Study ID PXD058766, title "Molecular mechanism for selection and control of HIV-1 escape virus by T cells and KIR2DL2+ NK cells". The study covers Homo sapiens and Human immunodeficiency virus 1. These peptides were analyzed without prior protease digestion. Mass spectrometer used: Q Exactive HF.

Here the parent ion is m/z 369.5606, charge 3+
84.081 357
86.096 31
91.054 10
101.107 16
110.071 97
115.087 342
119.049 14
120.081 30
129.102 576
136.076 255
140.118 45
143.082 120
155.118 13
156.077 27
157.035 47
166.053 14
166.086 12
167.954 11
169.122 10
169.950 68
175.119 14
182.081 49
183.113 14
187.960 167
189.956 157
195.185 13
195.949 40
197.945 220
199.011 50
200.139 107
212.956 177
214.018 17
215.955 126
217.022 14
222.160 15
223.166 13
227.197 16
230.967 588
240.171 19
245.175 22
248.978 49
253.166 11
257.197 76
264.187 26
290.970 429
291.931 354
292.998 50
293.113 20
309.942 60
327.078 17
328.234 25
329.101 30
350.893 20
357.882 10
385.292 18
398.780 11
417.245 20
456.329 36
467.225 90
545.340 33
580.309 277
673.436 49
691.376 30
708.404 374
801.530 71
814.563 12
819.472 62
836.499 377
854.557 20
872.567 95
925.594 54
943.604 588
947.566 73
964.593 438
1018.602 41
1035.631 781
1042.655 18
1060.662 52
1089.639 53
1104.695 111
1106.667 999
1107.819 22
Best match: AAKKKLREY
Est. probability: 99%
Modified residues: none | Molecular formula: C50H87N15O13 | Share of listed intensity explained: 51% | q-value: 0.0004 | Protein: Golgin subfamily A member 2 (GOLGA2, Q08379) | Protein's organism: Homo sapiens | Observed mass: 1105.660 Da
Ions assigned: 84.081 (imm. K-NH3), 86.096 (imm. L/I), 101.107 (imm. K), 115.087 (a_2+), 136.076 (imm. Y), 143.082 (b_2+), 182.081 (y_1+), 200.139 (b_4++), 253.166 (b_3-H2O+), 264.187 (b_5++), 293.113 (y_2-H2O+), 328.234 (internal AKK), 385.292 (internal KKK), 398.780 (b_7++), 456.329 (internal AKKK), 467.225 (y_3+), 580.309 (y_4+), 691.376 (y_5-NH3+), 708.404 (y_5+), 819.472 (y_6-NH3+), 836.499 (y_6+), 925.594 (b_8+), 947.566 (y_7-NH3+), 964.593 (y_7+), 1018.602 (y_8-NH3+), 1035.631 (y_8+), 1106.667 (prec+)